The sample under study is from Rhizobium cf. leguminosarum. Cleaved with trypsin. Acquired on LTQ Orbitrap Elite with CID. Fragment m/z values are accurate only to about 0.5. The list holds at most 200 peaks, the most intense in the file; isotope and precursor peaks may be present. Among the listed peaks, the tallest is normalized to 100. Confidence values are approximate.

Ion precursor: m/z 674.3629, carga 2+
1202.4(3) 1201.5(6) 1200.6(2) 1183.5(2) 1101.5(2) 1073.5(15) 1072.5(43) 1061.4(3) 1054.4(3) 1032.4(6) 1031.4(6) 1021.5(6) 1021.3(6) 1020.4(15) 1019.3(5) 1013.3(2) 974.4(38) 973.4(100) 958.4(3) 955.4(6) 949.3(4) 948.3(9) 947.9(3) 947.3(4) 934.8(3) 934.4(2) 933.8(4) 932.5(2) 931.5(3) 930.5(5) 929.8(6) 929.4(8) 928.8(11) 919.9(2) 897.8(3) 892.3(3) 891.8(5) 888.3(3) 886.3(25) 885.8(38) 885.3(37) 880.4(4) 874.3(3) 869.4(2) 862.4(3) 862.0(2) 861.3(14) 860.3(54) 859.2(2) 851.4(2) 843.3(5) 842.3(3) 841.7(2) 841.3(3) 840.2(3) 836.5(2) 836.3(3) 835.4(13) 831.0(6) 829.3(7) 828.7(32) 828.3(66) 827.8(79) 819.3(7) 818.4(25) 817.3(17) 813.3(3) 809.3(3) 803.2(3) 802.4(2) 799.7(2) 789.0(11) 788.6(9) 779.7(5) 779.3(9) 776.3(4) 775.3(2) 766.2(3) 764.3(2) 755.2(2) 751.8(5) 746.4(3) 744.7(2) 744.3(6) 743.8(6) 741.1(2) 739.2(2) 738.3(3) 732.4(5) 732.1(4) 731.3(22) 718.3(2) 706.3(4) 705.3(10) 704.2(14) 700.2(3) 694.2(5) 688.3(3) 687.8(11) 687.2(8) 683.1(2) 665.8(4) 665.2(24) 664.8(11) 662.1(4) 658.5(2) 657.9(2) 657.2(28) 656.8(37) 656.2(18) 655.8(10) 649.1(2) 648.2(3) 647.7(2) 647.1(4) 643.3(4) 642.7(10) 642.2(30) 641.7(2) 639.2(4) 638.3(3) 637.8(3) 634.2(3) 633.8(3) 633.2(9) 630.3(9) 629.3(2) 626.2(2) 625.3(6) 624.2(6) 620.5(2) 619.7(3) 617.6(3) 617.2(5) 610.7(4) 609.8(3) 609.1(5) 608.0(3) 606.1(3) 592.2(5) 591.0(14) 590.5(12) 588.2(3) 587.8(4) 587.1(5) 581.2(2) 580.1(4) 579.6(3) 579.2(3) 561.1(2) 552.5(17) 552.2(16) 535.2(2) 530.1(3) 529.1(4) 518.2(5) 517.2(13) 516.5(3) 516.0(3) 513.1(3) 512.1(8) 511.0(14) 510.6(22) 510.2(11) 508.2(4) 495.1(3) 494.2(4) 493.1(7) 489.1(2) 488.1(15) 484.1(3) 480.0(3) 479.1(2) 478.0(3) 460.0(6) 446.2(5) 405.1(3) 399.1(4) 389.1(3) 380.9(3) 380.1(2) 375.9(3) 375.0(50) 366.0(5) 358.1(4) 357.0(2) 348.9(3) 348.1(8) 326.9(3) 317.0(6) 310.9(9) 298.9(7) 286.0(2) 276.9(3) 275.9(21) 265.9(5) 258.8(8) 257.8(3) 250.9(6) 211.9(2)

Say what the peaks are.
317.0 y3 +GLK, 446.2 y4 +E, 517.2 y5 +A, 630.3 y6 +L, 731.3 y7 +T, 860.3 y8 +E, 973.4 y9 +I, 1072.5 y10 +V, 1200.6 y11 +Q, 275.9 b2 +M(ox)Q, 375.0 b3 +V, 488.1 b4 +I, 617.2 b5 +E, 718.3 b6 +T, 1031.4 b9 +LAE, 1201.5 b11 +GL, 955.4 y9-H2O, 1054.4 y10-H2O, 357.0 b3-H2O, 700.2 b6-H2O, 813.3 b7-H2O, 885.3 b8-NH3, 1013.3 b9-H2O, 665.2 p-H2O(2+), 375.9 b3 13C, 489.1 b4 13C, 518.2 y5 13C, 861.3 y8 13C, 974.4 y9 13C, 1073.5 y10 13C, 1202.4 b11 13C

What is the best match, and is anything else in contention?
M(ox)QVIETLAEGLK (confidence 99%)

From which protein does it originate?
Trigger factor (tig, B5ZMH5, Rhizobium leguminosarum), residues 1 to 12; number of other genes with the same peptide: 1.

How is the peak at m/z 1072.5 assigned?
That peak, m/z 1072.5, is y10: the last 10 residues (VIETLAEGLK), charge 1+.